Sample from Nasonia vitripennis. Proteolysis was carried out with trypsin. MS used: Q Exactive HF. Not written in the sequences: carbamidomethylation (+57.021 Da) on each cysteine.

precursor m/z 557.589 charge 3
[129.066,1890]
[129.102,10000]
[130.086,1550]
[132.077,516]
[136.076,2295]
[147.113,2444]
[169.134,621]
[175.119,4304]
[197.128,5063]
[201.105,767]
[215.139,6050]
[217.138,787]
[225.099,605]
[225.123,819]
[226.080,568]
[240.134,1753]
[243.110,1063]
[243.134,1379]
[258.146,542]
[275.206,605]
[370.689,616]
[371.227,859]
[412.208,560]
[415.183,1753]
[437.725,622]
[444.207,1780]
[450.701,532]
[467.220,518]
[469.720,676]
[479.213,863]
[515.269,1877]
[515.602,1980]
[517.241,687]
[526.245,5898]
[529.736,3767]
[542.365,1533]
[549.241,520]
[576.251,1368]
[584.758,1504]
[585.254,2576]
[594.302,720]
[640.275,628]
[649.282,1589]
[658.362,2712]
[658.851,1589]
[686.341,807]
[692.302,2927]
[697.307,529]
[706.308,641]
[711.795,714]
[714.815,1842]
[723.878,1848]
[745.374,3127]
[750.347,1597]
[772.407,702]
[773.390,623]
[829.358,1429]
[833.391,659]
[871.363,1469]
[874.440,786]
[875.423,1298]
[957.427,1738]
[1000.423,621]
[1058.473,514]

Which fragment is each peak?
175.119: y1; 692.302: y5; 829.358: y6; 415.183: y6++; 450.701: y7++; 957.427: y8; 479.213: y8++; 1058.473: y9; 529.736: y9++; 714.815: y12++; 243.134: b2; 584.758: y10-H2O++; 585.254: y10-NH3++; 649.282: y11-NH3++; 706.308: y12-NH3++; 225.123: b2-H2O; 467.220: b4-H2O; 697.307: b6-NH3; 215.139: a2

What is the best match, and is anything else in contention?
  EINQQTGAHCELDR (prob. 99%)

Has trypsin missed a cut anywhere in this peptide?
It has none.